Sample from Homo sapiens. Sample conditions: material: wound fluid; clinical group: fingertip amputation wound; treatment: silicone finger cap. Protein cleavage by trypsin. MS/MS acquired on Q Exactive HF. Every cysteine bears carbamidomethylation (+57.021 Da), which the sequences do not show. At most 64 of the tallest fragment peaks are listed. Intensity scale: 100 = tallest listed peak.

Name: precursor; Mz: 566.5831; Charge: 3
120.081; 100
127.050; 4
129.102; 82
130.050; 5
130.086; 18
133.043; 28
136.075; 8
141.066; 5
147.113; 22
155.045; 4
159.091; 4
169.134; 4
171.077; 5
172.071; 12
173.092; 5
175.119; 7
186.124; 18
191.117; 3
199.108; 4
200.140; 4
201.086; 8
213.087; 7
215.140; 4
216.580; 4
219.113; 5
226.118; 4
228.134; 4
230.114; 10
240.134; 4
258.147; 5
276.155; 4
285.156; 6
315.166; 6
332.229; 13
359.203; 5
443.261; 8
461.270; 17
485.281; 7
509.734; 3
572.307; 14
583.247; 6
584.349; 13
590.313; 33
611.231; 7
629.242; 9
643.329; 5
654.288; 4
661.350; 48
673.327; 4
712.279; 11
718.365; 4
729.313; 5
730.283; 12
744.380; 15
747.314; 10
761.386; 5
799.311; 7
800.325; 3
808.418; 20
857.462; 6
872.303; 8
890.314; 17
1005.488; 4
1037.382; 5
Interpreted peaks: nothing assigned
Interpretation: not identified